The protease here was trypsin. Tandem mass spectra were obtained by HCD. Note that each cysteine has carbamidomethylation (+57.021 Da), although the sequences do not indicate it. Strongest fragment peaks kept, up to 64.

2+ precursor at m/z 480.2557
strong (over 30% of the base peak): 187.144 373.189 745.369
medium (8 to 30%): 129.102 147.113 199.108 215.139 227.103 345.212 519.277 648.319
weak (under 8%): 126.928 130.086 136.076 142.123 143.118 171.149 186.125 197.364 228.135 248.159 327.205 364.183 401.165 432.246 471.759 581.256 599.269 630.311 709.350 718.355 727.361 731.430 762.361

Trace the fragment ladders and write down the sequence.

Converting the precursor at m/z 480.2557 (2+) to neutral mass gives 958.497 Da.

y series, C-terminal residue first, counted from water plus a proton (19.018):
y1 147.113: +128.095 = K
y2 248.159: +101.046 = T
y3 345.212: +97.053 = P
y4 432.246: +87.034 = S
y5 519.277: +87.031 = S
y6 648.319: +129.042 = E
y7 745.369: +97.050 = P
Last y ion to MH+: 214.14 = a gap that fits L/I + T (order open)

Partial sequence: (214.14 Da)PESSPTK.

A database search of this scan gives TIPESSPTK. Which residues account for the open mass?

214.14: TI, 214.132 by calculation
The whole peptide comes to 958.497 Da, against 958.497 measured.

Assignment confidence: 99%
Identified fragments: 129.102 = y1-H2O; 130.086 = y1-NH3; 147.113 = y1; 187.144 = a2; 199.108 = PT internal; 215.139 = b2; 227.103 = PE internal; 248.159 = y2; 327.205 = y3-H2O; 345.212 = y3; 364.183 = y7-H2O 2+; 373.189 = y7 2+; 401.165 = PESS internal; 432.246 = y4; 519.277 = y5; 599.269 = PESSPT internal; 630.311 = y6-H2O; 648.319 = y6; 727.361 = y7-H2O; 745.369 = y7